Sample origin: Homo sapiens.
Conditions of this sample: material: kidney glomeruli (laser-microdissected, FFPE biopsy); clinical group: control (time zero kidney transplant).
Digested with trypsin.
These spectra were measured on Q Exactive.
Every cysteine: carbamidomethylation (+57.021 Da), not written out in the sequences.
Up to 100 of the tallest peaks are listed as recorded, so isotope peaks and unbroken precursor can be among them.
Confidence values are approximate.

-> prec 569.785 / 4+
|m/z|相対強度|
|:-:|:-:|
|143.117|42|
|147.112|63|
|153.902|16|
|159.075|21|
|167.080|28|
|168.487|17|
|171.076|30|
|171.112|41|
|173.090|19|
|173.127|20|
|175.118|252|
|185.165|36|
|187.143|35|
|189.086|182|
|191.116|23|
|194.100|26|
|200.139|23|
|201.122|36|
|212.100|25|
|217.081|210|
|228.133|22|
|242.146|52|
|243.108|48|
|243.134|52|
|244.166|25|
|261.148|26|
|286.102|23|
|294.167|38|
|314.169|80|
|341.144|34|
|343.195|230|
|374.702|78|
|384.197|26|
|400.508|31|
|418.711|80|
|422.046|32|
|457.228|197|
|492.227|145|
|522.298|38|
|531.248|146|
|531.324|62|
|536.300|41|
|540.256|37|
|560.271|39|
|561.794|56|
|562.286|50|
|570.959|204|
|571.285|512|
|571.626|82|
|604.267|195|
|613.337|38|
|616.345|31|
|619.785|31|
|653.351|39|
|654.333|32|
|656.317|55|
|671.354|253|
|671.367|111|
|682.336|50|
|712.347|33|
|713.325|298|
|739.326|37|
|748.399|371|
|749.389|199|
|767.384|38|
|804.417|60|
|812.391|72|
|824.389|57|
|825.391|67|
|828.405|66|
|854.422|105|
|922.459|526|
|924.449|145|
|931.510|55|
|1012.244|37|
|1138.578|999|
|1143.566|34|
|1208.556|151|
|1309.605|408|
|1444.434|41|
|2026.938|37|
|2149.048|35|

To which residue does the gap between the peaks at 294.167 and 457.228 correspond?
Spacing 163.061 -> tyrosine (Y), residue mass 163.063.

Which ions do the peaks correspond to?
175.12 -> y1, 671.35 -> y5, 531.25 -> y9^2+, 1208.56 -> y10, 1309.61 -> y11, 812.39 -> y14^2+, 294.17 -> b2, 457.23 -> b3, 653.35 -> b5, 767.38 -> b6, 384.20 -> b6^2+, 854.42 -> b7, 654.33 -> y5-NH3, 749.39 -> b6-H2O, 418.71 -> b7-H2O^2+, 341.14 -> internal DPQ

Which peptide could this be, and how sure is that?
{"RHYPVNSITFSSTDPQDRR": "99%"}

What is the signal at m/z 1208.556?
At m/z 1208.556 the ion is y10, which denotes the last 10 residues (FSSTDPQDRR), charge 1+.